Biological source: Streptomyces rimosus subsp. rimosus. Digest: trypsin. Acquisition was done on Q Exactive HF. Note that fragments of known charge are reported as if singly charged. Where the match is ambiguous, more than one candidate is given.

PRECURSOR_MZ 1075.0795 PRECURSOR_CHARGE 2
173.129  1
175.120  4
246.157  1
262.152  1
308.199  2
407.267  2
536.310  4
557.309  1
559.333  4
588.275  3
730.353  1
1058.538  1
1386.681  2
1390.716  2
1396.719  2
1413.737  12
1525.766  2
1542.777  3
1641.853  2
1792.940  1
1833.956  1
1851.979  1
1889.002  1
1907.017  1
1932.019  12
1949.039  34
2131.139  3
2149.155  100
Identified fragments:
mz,ion
175.120,y1 +R
559.333,y4 +EVR
1413.737,y12
1542.777,y13 +E
1641.853,y14 +V
1851.979,y16 +PL
1949.039,y17 +P
1396.719,y12-17
1525.766,y13-17
1932.019,y17-17
173.129,a2
2149.155,p
308.199,int(LPP)
407.267,int(PPLV)
536.310,int(PPLVE)
First choice: SLPPLVEPAEELTVDEVRR
Probability correct: 0.90
PTMs: none; Elemental formula: C94H157N25O32; Monoisotopic mass: 2148.1426 Da; Precursor error: +0.8 ppm; Matched intensity: 89%; Bond coverage: 7 of 18; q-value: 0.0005; Protein: Adenylyltransferase/sulfurtransferase MoeZ (moeZ, A0ABY3Z0B4); Residues: 36-54; Species: Streptomyces rimosus; Precursor neutral mass: 2148.144 Da; Cleavage: one end was not made by the enzyme; Stretches of unproven order: S1-L2, P4-L5, P8-D15, E16-R18